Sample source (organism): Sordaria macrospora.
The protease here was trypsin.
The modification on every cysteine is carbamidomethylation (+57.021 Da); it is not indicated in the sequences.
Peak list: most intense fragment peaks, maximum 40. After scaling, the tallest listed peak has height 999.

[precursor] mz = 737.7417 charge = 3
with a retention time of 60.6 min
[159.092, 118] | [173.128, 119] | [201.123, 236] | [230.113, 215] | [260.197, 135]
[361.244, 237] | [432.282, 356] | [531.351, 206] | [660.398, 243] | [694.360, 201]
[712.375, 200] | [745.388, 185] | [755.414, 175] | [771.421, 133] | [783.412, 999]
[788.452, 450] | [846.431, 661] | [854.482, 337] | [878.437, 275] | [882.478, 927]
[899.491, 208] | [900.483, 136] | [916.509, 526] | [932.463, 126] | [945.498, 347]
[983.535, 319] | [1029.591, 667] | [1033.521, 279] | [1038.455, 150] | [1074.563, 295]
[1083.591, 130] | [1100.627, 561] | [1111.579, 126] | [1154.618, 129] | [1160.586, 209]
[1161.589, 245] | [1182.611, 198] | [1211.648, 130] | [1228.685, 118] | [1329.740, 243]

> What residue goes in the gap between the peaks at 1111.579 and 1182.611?
The residue mass of alanine (A) is 71.037, which matches the gap of 71.032.

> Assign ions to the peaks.
260.197 [y2] | 361.244 [y3] | 432.282 [y4] | 531.351 [y5] | 660.398 [y6] | 788.452 [y7] | 916.509 [y8] | 1029.591 [y9] | 1100.627 [y10] | 1228.685 [y11] | 1329.740 [y12] | 712.375 [b8] | 783.412 [b9] | 882.478 [b10] | 983.535 [b11] | 1111.579 [b12] | 1182.611 [b13] | 771.421 [y7-NH3] | 899.491 [y8-NH3] | 1083.591 [y10-NH3] | 1211.648 [y11-NH3] | 694.360 [b8-H2O] | 755.414 [a9] | 854.482 [a10] | 173.128 [int VT-CO] | 201.123 [int VT] | 230.113 [int TQ]

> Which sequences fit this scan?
{"ARAPAASSAVTQALQQEVATLK": "99%"}

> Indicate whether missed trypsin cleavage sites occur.
1 left uncut: after R2.

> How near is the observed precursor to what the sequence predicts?
The theoretical m/z is 737.7412, which gives an error of +0.6 ppm.

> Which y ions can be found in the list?
y2, y3, y4, y5, y6, y7, y8, y9, y10, y11 and y12.